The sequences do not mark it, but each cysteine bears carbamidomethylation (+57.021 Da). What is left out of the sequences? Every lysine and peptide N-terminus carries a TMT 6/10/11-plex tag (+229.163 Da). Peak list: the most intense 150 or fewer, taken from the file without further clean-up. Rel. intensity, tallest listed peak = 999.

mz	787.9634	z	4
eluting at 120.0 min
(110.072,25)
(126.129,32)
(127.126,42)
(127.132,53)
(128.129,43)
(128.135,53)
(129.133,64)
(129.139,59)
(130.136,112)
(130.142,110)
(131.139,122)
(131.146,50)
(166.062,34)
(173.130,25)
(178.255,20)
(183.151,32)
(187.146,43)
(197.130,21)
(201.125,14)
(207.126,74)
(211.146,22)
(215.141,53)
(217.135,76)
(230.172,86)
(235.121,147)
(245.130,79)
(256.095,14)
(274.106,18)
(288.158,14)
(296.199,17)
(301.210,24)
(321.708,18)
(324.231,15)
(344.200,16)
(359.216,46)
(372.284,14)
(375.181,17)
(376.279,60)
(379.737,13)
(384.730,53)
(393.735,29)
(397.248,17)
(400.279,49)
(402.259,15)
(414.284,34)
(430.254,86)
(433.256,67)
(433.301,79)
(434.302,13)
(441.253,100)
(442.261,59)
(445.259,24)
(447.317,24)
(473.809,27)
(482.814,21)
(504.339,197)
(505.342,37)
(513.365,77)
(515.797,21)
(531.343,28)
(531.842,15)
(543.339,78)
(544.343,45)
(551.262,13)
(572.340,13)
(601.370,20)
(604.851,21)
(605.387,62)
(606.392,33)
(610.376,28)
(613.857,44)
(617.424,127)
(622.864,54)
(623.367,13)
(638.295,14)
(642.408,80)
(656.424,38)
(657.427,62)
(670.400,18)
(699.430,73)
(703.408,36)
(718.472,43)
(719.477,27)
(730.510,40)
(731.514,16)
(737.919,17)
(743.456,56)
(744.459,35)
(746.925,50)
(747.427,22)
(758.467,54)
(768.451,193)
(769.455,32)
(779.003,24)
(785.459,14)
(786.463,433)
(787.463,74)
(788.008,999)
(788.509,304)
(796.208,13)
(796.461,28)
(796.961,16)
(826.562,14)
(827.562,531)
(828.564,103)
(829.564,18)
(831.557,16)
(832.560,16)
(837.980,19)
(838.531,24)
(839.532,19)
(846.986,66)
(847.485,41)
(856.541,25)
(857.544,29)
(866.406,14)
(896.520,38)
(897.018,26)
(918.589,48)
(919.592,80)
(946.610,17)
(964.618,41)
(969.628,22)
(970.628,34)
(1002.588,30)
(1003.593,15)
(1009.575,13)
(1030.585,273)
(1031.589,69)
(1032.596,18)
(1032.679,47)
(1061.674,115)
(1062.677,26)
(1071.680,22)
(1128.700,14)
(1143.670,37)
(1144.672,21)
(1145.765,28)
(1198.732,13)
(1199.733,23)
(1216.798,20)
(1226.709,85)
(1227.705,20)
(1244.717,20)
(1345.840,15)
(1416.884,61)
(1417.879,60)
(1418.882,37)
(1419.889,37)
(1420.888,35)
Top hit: AVIEGSPFITLVTVSADGTPHPIIAGK 99%
Molecular formula: C139[13C]8H240N32[15N]2O41
Calculated monoisotopic mass: 3147.7949 Da
Explained intensity: 53%
Backbone bonds with an ion: 22 of 26
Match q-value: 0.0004
Protein: Pyridoxamine 5'-phosphate oxidase-related FMN-binding (Dhaf_0013, B8FXX7)
Measured neutral mass: 3147.824 Da
Order not shown by the fragments: S6-F8, A16-D17, G18-T19
Assigned peaks: 110.072 = H immonium, 126.129 = tag reporter, 127.126 = tag reporter, 127.132 = tag reporter, 128.129 = tag reporter, 128.135 = tag reporter, 129.133 = tag reporter, 129.139 = tag reporter, 130.136 = tag reporter, 130.142 = tag reporter, 131.139 = tag reporter, 131.146 = tag reporter, 173.130 = internal VT-CO, 183.151 = internal PI-CO, 187.146 = internal IT-CO, 197.130 = internal IT-H2O, 201.125 = internal VT, 207.126 = internal PH-CO, 211.146 = internal PI, 215.141 = internal IT, 217.135 = internal PF-CO, 230.172 = tag ion, 235.121 = internal PH, 245.130 = internal PF, 256.095 = internal EGS-H2O, 274.106 = internal EGS, 288.158 = internal TVS, 301.210 = b1, 324.231 = internal PII, 372.284 = a2, 376.279 = y1, 400.279 = b2, 414.284 = y6 2+, 433.301 = y2, 434.302 = y2 iso1, 445.259 = internal PHPI, 482.814 = y7 2+, 504.339 = y3, 505.342 = y3 iso1, 513.365 = b3, 531.343 = y8 2+, 531.842 = y8 2+ iso1, 601.370 = y10-H2O 2+, 610.376 = y10 2+, 617.424 = y4, 642.408 = b4, 699.430 = b5, 703.408 = y12 2+, 730.510 = y5, 731.514 = y5 iso1, 737.919 = y13-H2O 2+, 746.925 = y13 2+, 747.427 = y13 2+ iso1, 768.451 = b6-H2O, 769.455 = b6-H2O iso1, 796.461 = y14 2+, 796.961 = y14 2+ iso1, 827.562 = y6, 828.564 = y6 iso1, 829.564 = y6 iso2, 837.980 = y15-H2O 2+, 846.986 = y15 2+, 847.485 = y15 2+ iso1, 896.520 = y16 2+, 897.018 = y16 2+ iso1, 964.618 = y7, 1002.588 = a8, 1003.593 = a8 iso1, 1030.585 = b8, 1031.589 = b8 iso1, 1032.596 = b8 iso2, 1061.674 = y8, 1062.677 = y8 iso1, 1143.670 = b9, 1144.672 = b9 iso1, 1226.709 = b10-H2O, 1227.705 = b10-H2O iso1, 1244.717 = b10
Looks chimeric with: EALLSLLTGAK (2+), giving 430.254 = b2, 447.317 = y2, 543.339 = b3, 605.387 = y4, 656.424 = b4, 718.472 = y5, 743.456 = b5, 831.557 = y6, 856.541 = b6, 918.589 = y7, 969.628 = b7, 1198.732 = b10

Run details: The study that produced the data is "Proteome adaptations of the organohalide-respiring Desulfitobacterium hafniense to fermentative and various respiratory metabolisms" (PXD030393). Material from Desulfitobacterium hafniense DCB-2 was analysed. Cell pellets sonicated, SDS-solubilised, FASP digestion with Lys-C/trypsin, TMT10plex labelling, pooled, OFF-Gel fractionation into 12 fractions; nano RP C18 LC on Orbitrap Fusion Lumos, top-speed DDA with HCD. Recorded for this sample: strain: DCB-2; material: cells; extract: OFF-Gel peptide fraction; fraction: 04. The sample was digested using trypsin. Instrument: Orbitrap Fusion Lumos; fragmentation: HCD.